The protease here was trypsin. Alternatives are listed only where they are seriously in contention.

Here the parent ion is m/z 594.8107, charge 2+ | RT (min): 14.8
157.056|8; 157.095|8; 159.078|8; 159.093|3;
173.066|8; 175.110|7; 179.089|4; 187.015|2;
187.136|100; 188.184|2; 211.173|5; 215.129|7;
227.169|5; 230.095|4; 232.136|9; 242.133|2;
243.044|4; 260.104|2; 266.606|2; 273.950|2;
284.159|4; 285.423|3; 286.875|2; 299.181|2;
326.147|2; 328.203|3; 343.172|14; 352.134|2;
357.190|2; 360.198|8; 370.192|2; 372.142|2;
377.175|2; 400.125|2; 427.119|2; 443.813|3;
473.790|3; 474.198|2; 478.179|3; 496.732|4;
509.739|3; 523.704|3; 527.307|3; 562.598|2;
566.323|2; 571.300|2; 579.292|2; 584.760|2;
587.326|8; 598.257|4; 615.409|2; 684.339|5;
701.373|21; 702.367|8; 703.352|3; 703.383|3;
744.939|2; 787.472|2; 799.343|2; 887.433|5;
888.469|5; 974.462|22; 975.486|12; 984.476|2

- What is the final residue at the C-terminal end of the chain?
  R, that is, arginine.

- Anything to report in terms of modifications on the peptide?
  No modifications to list.

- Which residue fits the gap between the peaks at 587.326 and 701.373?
  The gap amounts to 114.047; the matching residue is asparagine (N) at residue mass 114.043.

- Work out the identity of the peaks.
  232.14 y2 | 360.20 y3 | 587.33 y5 | 701.37 y6 | 887.43 y7 | 974.46 y8 | 343.17 y3-NH3 | 684.34 y6-NH3 | 284.16 b3-H2O | 159.09 immonium W

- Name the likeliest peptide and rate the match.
  TISWNNLQGR (99%)

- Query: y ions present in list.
  y2, y3, y5, y6, y7 and y8.

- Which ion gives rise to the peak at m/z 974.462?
  The peak at m/z 974.462 comes from y8, that is, the last 8 residues (SWNNLQGR), charge 1+.

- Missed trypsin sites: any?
  No.

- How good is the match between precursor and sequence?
  The error is +1.8 ppm relative to the theoretical m/z of 594.8096.